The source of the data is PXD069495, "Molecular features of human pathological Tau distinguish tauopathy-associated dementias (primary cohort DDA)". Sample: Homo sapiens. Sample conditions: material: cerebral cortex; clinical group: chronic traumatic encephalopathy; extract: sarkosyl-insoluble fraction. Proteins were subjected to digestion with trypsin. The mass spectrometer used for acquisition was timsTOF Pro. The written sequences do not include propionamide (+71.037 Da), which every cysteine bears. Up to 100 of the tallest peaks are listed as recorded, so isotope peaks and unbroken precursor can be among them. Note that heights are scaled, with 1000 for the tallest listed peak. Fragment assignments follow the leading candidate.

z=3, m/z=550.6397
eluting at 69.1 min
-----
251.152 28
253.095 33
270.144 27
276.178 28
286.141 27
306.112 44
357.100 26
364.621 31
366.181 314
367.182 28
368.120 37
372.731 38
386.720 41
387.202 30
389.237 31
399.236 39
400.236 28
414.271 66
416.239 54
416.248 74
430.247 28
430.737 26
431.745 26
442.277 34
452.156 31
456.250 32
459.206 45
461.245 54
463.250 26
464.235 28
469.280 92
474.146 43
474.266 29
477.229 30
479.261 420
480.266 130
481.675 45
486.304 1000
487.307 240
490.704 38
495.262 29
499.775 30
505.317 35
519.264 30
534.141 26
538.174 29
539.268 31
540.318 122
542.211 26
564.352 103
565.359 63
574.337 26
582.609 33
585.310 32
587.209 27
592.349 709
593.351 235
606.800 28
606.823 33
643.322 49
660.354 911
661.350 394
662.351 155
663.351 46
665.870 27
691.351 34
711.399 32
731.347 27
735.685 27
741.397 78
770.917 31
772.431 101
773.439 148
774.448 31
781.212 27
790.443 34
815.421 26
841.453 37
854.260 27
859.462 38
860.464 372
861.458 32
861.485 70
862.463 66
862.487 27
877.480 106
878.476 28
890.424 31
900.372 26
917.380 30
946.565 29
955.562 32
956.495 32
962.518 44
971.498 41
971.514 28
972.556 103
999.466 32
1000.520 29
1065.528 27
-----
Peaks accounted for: 486.304 is y4, 660.354 is y5, 773.439 is y6, 860.464 is y7, 430.737 is y7++, 253.095 is b2, 366.181 is b3, 479.261 is b4, 592.349 is b5, 790.443 is b7, 877.480 is b8, 469.280 is y4-NH3, 643.322 is y5-NH3, 461.245 is b4-H2O, 574.337 is b5-H2O, 772.431 is b7-H2O, 386.720 is b7-H2O++, 859.462 is b8-H2O, 972.556 is b9-H2O, 564.352 is a5, 251.152 is internal HI, 286.141 is internal PTS, 367.182 is b3 M+1, 480.266 is b4 M+1, 487.307 is y4 M+1, 565.359 is a5 M+1, 593.351 is b5 M+1, 774.448 is y6 M+1, 878.476 is b8 M+1
Peptide: DHILLPTSICPITR 99%
Elemental formula: C73H124N20O21S; Share of listed intensity explained: 64%; Cleavages seen: 8 of 13; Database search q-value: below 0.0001; Protein's organism: Homo sapiens; Residues whose order the peaks leave open: D1-H2, P6-T7, P11-R14